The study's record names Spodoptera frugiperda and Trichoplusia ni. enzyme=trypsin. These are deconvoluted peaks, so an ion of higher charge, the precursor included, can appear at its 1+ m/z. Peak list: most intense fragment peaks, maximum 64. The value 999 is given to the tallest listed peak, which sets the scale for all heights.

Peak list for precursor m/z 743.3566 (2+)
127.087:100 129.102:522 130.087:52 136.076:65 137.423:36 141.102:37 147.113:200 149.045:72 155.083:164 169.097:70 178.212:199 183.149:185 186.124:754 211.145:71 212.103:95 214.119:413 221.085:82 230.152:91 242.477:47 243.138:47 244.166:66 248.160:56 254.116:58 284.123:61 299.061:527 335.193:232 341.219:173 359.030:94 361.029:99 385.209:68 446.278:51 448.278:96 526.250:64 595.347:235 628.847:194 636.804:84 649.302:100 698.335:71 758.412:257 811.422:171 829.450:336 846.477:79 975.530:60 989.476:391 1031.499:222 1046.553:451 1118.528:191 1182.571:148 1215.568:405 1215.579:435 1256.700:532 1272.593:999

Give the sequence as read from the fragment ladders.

The neutral mass calculated from the precursor m/z 743.3566 and charge 2+ is 1484.699 Da.

Take water plus a proton (19.018) as the start and read the y series from the C-terminus:
y1 147.113: +128.095 = K
y2 248.160: +101.047 = T
y3 335.193: +87.033 = S
y4 448.278: +113.085 = L/I
y5 595.347: +147.069 = F
y6 758.412: +163.065 = Y
y7 829.450: +71.038 = A
y8 989.476: +160.026 = C(+57.02)
y9 1118.528: +129.052 = E
y10 1215.568: +97.040 = P
y11 1272.593: +57.025 = G
Spacing between the final y ion and MH+: 213.11 = a gap that may be G + R, or N + V (this step gives no order)

That gives {213.11}GPEC(+57.02)AYFLSTK; these steps do not settle the rest. Read L as L or I.

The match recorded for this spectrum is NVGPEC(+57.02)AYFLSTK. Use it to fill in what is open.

Gap 213.11 -> NV (213.111)
Peptide mass: 1484.697 Da (calculated).

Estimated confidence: near certain, 99%
Peak annotations:
- 1272.593: y11
- 186.124: a2
- 129.102: y1-H2O
- 214.119: b2
- 1215.568: y10
- 989.476: y8
- 829.450: y7
- 758.412: y6
- 595.347: y5
- 335.193: y3
- 147.113: y1
- 1118.528: y9
- 811.422: y7-H2O
- 155.083: int. GP
- 127.087: int. GP-CO
- 448.278: y4
- 230.152: y2-H2O
- 636.804: y11++
- 136.076: immonium Y
- 284.123: int. GPE
- 254.116: b3-NH3
- 248.160: y2
- 130.087: y1-NH3